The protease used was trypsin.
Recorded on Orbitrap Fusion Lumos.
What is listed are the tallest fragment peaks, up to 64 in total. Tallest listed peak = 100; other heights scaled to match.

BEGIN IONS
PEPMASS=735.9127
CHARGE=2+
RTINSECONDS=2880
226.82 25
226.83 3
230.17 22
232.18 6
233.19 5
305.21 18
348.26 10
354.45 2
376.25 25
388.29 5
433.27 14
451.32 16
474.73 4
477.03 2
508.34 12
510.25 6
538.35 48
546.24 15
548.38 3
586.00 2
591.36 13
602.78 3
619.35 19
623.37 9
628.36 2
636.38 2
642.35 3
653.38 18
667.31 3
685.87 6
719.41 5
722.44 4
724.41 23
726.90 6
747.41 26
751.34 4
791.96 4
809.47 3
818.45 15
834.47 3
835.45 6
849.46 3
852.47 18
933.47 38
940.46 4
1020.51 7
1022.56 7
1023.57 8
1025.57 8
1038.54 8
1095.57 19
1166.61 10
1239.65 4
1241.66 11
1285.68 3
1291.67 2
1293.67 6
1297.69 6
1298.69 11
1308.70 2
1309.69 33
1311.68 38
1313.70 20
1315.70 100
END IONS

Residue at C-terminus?
Lysine, written K.

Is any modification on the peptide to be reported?
Yes, as follows: a TMTpro tag on the N-terminus and a TMTpro tag on K8.

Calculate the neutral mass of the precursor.
Computed: 1469.811 Da. Method: (m/z − 1.00728) × 2.

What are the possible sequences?
(tmtpro)-AGWQADSK(tmtpro)
Est. probability: 99%
Other candidates: n/a

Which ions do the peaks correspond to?
538.35 is y2, 933.47 is b6, 747.41 is b4, 376.25 is b1, 724.41 is y4, 619.35 is b3, 1095.57 is y7, 305.21 is whole tag, 852.47 is y5, 653.38 is y3, 451.32 is y1, 818.45 is b5, 433.27 is b2, 591.36 is a3, 348.26 is a1, 1020.51 is b7, 726.90 is p-H2O²⁺, 835.45 is y5-NH3, 719.41 is a4

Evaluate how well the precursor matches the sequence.
Error -1.0 ppm vs. calculated m/z 735.9135.

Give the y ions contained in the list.
y1, y2, y3, y4, y5 and y7.

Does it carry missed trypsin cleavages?
None were missed.

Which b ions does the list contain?
b1, b2, b3, b4, b5, b6 and b7.